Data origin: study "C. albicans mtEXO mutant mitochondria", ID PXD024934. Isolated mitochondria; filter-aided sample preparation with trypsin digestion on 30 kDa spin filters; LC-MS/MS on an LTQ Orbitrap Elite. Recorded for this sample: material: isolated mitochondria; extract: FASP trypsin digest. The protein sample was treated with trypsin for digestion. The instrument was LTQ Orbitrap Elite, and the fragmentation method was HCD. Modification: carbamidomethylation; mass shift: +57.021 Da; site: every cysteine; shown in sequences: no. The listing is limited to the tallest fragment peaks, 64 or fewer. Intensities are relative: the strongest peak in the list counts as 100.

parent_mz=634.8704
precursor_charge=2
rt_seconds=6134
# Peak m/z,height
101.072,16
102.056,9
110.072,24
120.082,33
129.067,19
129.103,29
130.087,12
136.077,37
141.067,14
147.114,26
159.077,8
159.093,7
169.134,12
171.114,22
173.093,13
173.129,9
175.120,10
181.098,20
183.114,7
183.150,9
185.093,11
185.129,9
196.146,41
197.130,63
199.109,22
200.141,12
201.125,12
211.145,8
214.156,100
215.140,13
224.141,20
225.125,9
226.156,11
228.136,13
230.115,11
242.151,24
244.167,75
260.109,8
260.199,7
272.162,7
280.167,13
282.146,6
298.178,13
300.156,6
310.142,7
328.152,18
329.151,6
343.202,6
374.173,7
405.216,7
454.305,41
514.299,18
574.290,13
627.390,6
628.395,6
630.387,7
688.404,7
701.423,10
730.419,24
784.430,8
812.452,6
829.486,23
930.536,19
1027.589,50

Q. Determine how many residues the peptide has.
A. 11 residues long.

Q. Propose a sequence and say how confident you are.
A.
#1 QLPTVFEPLPK (0.99)

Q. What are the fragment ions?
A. 101.07 a_1; 102.06 Imm-E; 120.08 Imm-F; 129.10 y_1-H2O; 130.09 y_1-NH3; 147.11 y_1; 171.11 int(PT-CO); 173.13 int(TV-CO); 181.10 int(PT-H2O); 183.11 int(TV-H2O); 183.15 int(LP-CO); 199.11 int(PT); 201.13 int(TV); 211.15 int(LP); 214.16 a_2; 224.14 b_2-H2O; 225.13 b_2-NH3; 226.16 y_2-H2O; 242.15 b_2; 244.17 y_2; 280.17 int(PTV-H2O); 298.18 int(PTV); 374.17 int(FEP); 454.31 y_4; 514.30 y_9^2; 574.29 int(PTVFE); 730.42 y_6; 829.49 y_7; 930.54 y_8; 1027.59 y_9